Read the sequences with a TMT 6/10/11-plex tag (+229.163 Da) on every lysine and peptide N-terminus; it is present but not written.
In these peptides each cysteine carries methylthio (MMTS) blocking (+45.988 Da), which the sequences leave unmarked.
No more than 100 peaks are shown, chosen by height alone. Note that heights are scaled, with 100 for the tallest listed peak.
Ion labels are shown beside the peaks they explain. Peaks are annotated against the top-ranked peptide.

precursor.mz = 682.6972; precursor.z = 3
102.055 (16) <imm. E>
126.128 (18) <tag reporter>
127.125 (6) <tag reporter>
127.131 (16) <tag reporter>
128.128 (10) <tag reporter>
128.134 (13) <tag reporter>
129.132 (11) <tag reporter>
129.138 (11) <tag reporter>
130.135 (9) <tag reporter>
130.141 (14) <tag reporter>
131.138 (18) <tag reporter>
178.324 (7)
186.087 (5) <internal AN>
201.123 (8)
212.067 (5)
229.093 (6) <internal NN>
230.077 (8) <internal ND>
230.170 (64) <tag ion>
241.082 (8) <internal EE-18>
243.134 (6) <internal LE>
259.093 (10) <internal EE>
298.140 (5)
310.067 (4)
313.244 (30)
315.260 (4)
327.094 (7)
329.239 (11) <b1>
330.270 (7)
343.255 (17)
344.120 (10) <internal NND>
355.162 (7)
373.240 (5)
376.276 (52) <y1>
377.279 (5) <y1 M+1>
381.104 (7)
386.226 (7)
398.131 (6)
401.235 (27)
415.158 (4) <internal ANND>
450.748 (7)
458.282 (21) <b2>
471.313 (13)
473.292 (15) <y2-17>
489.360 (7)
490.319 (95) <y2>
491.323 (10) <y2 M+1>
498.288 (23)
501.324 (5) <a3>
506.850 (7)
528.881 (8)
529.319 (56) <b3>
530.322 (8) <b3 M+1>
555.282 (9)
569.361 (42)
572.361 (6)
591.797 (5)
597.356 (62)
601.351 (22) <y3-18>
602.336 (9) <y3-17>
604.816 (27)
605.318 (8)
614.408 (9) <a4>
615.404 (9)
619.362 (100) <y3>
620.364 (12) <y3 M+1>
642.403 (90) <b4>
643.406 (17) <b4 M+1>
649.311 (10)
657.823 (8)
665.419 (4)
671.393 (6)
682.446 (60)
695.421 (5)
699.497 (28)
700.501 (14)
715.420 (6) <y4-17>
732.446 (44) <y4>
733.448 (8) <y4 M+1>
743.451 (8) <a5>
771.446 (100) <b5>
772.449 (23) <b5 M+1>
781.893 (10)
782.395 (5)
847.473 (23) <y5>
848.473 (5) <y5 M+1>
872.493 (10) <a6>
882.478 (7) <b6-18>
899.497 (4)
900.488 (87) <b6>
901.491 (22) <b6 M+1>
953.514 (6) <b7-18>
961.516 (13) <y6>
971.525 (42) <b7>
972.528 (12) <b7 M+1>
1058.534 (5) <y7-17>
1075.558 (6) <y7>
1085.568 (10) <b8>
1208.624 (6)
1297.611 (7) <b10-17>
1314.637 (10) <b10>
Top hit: VQ(+0.98)ALEEANNDLENK (prob. 99%)
Molecular formula: C81[13C]8H146N20[15N]2O32
Theoretical neutral mass: 2045.0683 Da
Mass error: +0.7 ppm
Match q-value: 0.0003
Observed mass: 2045.070 Da

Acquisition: Sample: Mus musculus. The sample: strain: C57BL/6J; material: quadriceps muscle; extract: TiO2 phosphopeptide enrichment (acetyl-lysine flow-through); sex: male; mixed groups: young, aged, aged + Corylin, pooled reference. enzyme=trypsin. Recorded on Orbitrap Fusion Lumos.